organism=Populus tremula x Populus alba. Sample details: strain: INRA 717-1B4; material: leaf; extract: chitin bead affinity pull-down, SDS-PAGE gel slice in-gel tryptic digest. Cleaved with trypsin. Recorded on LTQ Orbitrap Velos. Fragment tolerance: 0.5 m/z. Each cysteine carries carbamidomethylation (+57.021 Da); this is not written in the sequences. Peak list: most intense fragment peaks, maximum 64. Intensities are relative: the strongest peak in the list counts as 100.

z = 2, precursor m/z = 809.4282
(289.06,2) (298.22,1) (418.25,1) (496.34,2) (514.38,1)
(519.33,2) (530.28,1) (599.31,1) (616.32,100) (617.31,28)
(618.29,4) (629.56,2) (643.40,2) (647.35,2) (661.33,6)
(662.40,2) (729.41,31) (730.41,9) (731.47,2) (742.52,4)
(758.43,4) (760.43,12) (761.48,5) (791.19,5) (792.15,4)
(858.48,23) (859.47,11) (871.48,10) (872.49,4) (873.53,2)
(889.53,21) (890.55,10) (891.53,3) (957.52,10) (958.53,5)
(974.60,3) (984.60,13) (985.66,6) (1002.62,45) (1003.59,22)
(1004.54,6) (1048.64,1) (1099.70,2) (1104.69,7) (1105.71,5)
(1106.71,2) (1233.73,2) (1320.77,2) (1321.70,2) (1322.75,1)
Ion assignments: y(2) 289.06, y(3) 418.25, y(4) 519.33, y(5) 616.32, y(6) 729.41, y(7) 858.48, y(8) 957.52, y(9) 1104.69, b(3) 298.22, b(6) 661.33, b(7) 760.43, b(8) 889.53, b(9) 1002.62, b(10) 1099.70, b(5)-H2O 496.34, b(6)-H2O 643.40, b(7)-H2O 742.52, b(8)-H2O 871.48, b(9)-H2O 984.60, a(9) 974.60, y(5) M+1 617.31, b(6) M+1 662.40, y(6) M+1 730.41, b(7) M+1 761.48, y(7) M+1 859.47, b(8) M+1 890.55, y(8) M+1 958.53, b(9)-H2O M+1 985.66, b(9) M+1 1003.59, y(9) M+1 1105.71
Best hit: AILSEFVEIPTENR
P(correct): 99%
Calculated mass: 1616.8410 Da | Matched intensity: 89% | Backbone bonds with an ion: 9 of 13 | Residues whose order the peaks leave open: A1-L3, S4-E5, N13-R14